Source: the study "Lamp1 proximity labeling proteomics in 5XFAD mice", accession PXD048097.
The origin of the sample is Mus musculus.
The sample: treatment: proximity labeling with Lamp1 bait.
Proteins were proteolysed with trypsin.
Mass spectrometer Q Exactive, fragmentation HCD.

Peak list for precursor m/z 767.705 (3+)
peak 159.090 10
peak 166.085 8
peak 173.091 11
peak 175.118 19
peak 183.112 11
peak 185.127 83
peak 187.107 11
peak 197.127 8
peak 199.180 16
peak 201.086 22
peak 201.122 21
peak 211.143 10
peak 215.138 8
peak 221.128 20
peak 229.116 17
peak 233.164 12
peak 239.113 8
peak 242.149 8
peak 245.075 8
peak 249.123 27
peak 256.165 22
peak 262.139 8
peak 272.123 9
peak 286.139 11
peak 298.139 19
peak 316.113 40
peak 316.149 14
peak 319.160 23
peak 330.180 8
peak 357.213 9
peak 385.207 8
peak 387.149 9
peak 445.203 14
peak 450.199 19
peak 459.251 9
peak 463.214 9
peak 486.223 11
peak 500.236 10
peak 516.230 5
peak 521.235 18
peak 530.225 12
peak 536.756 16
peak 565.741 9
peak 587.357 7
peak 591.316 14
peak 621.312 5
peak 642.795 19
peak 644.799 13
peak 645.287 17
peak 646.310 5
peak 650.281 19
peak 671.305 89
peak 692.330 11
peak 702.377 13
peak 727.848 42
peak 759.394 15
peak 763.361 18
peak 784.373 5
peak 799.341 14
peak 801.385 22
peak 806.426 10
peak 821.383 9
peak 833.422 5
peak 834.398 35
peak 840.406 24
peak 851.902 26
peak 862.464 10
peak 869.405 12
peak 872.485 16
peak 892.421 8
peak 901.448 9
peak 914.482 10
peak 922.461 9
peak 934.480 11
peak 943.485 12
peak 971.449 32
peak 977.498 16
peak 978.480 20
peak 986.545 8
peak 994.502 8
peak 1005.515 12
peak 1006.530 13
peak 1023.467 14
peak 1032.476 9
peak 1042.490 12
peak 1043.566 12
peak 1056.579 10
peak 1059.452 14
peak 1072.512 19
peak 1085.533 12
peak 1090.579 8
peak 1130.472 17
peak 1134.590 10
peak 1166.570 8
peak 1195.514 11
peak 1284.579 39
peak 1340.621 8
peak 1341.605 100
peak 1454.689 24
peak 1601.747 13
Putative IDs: {"LAAEDVTFIGPDTHAIQ(deam)AMGDK": 0.99}
Modified residues: deamidation on Q17; Molecular formula: C100H157N25O35S; Calculated monoisotopic mass: 2300.0995 Da; Matched intensity: 59%; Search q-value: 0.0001; Protein match: Propionyl-CoA carboxylase alpha chain, mitochondrial (Pcca, Q91ZA3); Position in protein: 152-173; Species: Mus musculus; Measured neutral mass: 2300.093 Da; Order not fixed by the main ion series: L1-A2, P11-D12, D21-K22
Assigned peaks: internal-AE-CO at 173.091 | internal-VT-H2O at 183.112 | b2 at 185.127 | internal-AE at 201.086 | internal-VT at 201.122 | internal-TF-CO at 221.128 | internal-TH at 239.113 | internal-ED at 245.075 | internal-TF at 249.123 | b3 at 256.165 | y2 at 262.139 | internal-AAE at 272.123 | internal-DVT-H2O at 298.139 | internal-AED at 316.113 | internal-DVT at 316.149 | y3 at 319.160 | a4 at 357.213 | b4 at 385.207 | internal-AAED at 387.149 | y4 at 450.199 | internal-DVTF at 463.214 | b5 at 500.236 | y5 at 521.235 | y10++ at 536.756 | y12++ at 642.795 | y6 at 650.281 | y13++ at 671.305 | y14++ at 727.848 | y7 at 763.361 | y15++ at 801.385 | y8 at 834.398 | y16++ at 851.902 | y17++ at 901.448 | y9 at 971.449 | y19++ at 1023.467 | y10 at 1072.512 | y12 at 1284.579 | y13 at 1341.605 | y14 at 1454.689 | y15 at 1601.747